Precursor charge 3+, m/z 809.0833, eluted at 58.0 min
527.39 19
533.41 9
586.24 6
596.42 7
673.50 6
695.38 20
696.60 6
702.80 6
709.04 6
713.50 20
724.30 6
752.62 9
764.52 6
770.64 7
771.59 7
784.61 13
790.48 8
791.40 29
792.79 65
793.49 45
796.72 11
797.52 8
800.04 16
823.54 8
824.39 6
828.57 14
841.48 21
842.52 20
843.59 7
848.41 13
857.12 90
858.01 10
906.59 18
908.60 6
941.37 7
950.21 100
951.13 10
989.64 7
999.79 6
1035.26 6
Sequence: GLADAVSVGAPAAQNNM[Oxidation]PVILADSK
P(correct): 99%
Alternatives: none
Modifications: oxidation on M17
Molecular formula: C103H173N29O36S
Matched intensity: 59%
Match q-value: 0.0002
Observed mass: 2424.228 Da
Order taken from the database: G1-D4, A10-A12, Q14-N16, M17-I20, L21-K25
Interpreted peaks:
mz,ion
527.39,b6
533.41,y5
673.50,y12²⁺
695.38,b8-H2O
709.04,y13²⁺
713.50,b8
770.64,b9
792.79,b17²⁺ or y15²⁺
823.54,b10-H2O
828.57,y16²⁺
857.12,y17²⁺
906.59,y18²⁺
950.21,y19²⁺
989.64,y9
999.79,y20²⁺
1035.26,y21²⁺

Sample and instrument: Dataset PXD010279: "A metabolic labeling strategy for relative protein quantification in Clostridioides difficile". Species of origin: Clostridioides difficile 630. Proteolytic enzyme: trypsin. Setup: LTQ Orbitrap Velos, CID. MS2 resolution: low (0.5 m/z tolerance).